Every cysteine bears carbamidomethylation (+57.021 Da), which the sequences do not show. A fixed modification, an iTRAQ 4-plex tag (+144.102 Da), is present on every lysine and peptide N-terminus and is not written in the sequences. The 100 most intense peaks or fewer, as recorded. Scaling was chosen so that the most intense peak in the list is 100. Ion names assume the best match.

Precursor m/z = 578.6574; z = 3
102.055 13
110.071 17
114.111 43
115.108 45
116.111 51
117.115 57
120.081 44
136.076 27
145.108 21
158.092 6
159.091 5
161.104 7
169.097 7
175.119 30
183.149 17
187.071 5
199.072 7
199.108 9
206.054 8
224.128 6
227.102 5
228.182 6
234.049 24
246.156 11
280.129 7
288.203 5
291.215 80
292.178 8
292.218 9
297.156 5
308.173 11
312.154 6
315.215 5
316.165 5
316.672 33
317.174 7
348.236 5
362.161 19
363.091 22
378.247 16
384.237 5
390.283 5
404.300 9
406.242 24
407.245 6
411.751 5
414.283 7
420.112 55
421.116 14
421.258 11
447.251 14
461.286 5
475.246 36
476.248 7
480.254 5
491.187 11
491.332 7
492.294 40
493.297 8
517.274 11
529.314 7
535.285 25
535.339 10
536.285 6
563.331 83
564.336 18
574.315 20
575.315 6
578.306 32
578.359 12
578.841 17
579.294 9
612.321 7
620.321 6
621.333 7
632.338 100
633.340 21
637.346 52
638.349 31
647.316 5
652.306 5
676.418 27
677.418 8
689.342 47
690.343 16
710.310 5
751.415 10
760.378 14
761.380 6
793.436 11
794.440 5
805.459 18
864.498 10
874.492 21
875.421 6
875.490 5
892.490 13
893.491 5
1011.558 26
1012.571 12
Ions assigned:
291.215  y1 +K
406.242  y2 +D
535.285  y3 +E
632.338  y4 +P
316.672  y4++
308.173  b1 +Y
421.258  b2 +L
492.294  b3 +A
563.331  b4 +A
676.418  b5 +L
805.459  b6 +E
892.490  b7 +S
517.274  y3-H2O
535.339  a4
864.498  a7
102.055  E immonium
136.076  Y immonium
145.108  intact tag
114.111  reporter
115.108  reporter
116.111  reporter
117.115  reporter
292.218  y1 13C
317.174  y4++ 13C
407.245  y2 13C
493.297  b3 13C
536.285  y3 13C
564.336  b4 13C
633.340  y4 13C
677.418  b5 13C
893.491  b7 13C
First choice: YLAALESPIPEDK (prob. 0.99)
Calculated mass: 1732.9491 Da
Explained intensity: 48%
Cleavages seen: 11 of 12
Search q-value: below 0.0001
From protein: EF-hand domain-containing protein 1 (Efhc1, Q9D9T8)
Protein positions: 422-434
Precursor neutral mass: 1732.950 Da

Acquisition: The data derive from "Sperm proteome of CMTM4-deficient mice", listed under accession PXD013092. Taxonomy: Mus musculus. Recorded for this sample: material: sperm; itraq mix: Cmtm4 knockout and wild type. Protease for the digest: trypsin. Instrument of acquisition: Q Exactive.